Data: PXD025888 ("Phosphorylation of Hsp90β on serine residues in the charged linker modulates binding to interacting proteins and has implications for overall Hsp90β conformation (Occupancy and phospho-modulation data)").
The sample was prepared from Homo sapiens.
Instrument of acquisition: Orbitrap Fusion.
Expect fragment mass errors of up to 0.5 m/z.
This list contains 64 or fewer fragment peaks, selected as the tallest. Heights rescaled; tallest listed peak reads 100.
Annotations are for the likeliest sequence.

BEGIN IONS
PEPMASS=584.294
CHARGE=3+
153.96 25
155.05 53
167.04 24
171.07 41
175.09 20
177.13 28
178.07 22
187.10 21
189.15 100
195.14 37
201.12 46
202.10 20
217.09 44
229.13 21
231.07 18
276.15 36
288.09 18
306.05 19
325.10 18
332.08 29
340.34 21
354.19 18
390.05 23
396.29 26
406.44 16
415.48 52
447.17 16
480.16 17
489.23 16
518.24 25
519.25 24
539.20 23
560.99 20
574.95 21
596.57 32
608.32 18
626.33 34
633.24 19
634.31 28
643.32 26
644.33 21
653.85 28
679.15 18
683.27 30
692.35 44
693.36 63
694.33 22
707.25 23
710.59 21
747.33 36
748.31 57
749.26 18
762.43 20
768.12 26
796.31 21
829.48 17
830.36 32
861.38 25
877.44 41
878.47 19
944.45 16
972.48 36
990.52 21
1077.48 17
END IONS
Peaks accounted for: 189.15 a2, 155.05 y1, 217.09 b2, 877.44 y8, 626.33 y6, 596.57 y11²⁺, 332.08 b3, 653.85 y12²⁺, 396.29 y4, 768.12 y14²⁺, 539.20 y10²⁺, 990.52 y9, 710.59 y13²⁺, 762.43 y7, 878.47 y8 isotope, 325.10 y3 or y9-H2O³⁺, 608.32 y6-H2O, 1077.48 y10
Best candidate: SEDLDNSIDK(+8.01)TEAGIK(+8.01)
Conf.: 99%
Other contenders: none
Monoisotopic mass: 1749.8603 Da; Matched intensity: 32%; Bonds covered: 11 of 15; Protein match: Structural maintenance of chromosomes protein 3 (SMC3, Q9UQE7); Location: 880-895; Measured neutral mass: 1749.860 Da